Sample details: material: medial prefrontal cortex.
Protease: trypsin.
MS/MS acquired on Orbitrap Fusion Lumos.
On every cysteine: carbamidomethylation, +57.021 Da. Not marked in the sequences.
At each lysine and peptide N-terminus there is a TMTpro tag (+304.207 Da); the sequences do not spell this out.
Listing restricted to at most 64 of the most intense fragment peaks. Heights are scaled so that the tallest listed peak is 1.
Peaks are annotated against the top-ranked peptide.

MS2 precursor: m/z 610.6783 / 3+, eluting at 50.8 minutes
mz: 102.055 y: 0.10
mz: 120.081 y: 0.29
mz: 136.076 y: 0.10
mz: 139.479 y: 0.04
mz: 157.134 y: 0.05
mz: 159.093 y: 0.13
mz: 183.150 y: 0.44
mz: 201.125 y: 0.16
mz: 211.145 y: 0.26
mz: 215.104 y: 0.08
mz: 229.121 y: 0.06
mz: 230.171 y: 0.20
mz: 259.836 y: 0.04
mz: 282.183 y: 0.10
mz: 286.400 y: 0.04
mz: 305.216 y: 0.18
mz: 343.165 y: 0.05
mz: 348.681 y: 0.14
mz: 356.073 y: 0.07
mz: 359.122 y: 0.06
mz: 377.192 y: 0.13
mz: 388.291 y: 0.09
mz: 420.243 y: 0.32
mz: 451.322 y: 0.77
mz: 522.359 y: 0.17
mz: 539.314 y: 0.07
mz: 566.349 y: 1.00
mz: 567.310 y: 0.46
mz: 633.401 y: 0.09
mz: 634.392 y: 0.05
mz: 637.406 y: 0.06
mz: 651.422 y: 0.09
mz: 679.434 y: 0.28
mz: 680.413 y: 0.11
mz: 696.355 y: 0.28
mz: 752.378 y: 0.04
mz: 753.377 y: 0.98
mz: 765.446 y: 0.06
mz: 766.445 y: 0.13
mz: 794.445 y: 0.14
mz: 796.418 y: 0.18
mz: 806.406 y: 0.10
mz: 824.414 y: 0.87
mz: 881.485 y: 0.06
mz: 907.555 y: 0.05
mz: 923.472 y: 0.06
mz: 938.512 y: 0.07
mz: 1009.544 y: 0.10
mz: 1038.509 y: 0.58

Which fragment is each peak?
imm E 102.055, imm F 120.081, int DL-CO 201.125, int VD 215.104, int DL 229.121, whole tag 305.216, int GAVD 343.165, b1 420.243, y1 451.322, a2 539.314, y2 566.349, b2 567.310, y3 679.434, b3 696.355, b4 753.377, a5 796.418, b5-H2O 806.406, b5 824.414, b7 1038.509

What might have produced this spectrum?
1. DFEGAVDLLDK	very high, 99%

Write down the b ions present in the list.
b1, b2, b3, b4, b5 and b7.